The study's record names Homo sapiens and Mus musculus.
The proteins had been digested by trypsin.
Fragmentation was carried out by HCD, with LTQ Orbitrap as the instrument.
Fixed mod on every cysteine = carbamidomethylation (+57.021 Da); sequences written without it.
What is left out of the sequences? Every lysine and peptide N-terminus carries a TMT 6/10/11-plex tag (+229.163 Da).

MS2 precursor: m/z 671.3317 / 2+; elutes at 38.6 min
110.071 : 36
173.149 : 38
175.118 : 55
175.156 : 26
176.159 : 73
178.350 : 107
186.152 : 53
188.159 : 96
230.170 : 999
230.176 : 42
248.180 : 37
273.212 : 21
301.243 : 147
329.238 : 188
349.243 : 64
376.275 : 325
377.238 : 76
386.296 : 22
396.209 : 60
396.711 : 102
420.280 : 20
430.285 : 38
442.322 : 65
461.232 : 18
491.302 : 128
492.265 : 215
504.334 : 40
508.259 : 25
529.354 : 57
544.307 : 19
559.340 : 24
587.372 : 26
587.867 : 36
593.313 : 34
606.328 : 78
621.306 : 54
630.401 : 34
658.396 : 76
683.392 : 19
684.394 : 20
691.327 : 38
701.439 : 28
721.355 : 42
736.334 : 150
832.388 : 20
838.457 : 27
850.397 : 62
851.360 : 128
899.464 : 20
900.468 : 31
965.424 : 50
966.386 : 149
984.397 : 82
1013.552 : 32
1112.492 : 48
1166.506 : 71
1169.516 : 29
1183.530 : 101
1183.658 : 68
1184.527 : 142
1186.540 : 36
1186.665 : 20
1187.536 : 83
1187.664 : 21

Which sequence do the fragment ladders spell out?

Precursor m/z 671.3317, charge 2+, neutral mass 1340.649 Da.

y ions, from the C-terminus, starting at water plus a proton (19.018):
y1 376.275: +357.257 = K(+229.16)
y2 491.302: +115.027 = D
y3 606.328: +115.026 = D
y4 721.355: +115.027 = D
y5 850.397: +129.042 = E
y6 965.424: +115.027 = D
The last y ion falls 376.23 short of MH+, which corresponds to F with the terminal +229.16

Reading from the N-terminal end, the b series starts at a proton (1.007):
b1 377.238: +376.231 = F with the terminal +229.16
b2 492.265: +115.027 = D
b3 621.306: +129.041 = E
b4 736.334: +115.028 = D
b5 851.360: +115.026 = D
b6 966.386: +115.026 = D
Difference between MH+ less water and the last b ion: 357.26 = K(+229.16)

Matched peptide: FDEDDDK. Calculated mass: 1340.650 Da.

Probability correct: 99%
Matched peaks: y1 +K 376.275 | y2 +D 491.302 | y3 +D 606.328 | y4 +D 721.355 | y5 +E 850.397 | y6 +D 965.424 | b1 +F 377.238 | b2 +D 492.265 | b3 +E 621.306 | b4 +D 736.334 | b5 +D 851.360 | b6 +D 966.386 | y5-H2O 832.388 | a1 349.243 | a3 593.313 | intact tag 230.170